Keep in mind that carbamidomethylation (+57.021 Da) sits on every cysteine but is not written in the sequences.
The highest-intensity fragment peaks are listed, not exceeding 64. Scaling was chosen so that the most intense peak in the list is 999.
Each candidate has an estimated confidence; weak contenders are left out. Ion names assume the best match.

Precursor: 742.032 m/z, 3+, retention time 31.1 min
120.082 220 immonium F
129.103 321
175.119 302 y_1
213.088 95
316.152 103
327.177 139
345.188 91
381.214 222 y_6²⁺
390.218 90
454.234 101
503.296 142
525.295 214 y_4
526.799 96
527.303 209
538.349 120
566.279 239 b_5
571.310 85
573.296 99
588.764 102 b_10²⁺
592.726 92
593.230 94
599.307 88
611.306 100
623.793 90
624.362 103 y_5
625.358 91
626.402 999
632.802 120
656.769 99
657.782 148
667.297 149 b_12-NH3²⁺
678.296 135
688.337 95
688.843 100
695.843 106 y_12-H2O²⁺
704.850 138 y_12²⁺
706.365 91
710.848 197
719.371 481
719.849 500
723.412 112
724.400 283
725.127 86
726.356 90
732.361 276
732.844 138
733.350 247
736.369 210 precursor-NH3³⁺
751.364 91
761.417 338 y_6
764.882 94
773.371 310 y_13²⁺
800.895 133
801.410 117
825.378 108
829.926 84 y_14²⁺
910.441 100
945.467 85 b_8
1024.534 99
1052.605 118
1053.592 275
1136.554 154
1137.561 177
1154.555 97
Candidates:
1. (-17.03)-QGIFHIHEACSSIHVNHVR, 99%
Mods: cyclisation to pyroglutamate on the N-terminus; Molecular formula: C97H146N32O27S; Share of listed intensity explained: 26%; Cleavages seen: 9 of 18; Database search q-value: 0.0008; Organism: Homo sapiens; Observed mass: 2223.074 Da; Order taken from the database: Q1-H5, A9-C10, S11-I13, N16-V18

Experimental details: The biological source of the sample is Homo sapiens. Sample conditions: strain: HEK293A; material: cell lysate immunoprecipitate; extract: S-protein agarose pull-down, SDS-PAGE gel slices, trypsin digest. Proteolytic enzyme: trypsin. The instrument in this experiment was LTQ Orbitrap Elite; ions were fragmented by HCD.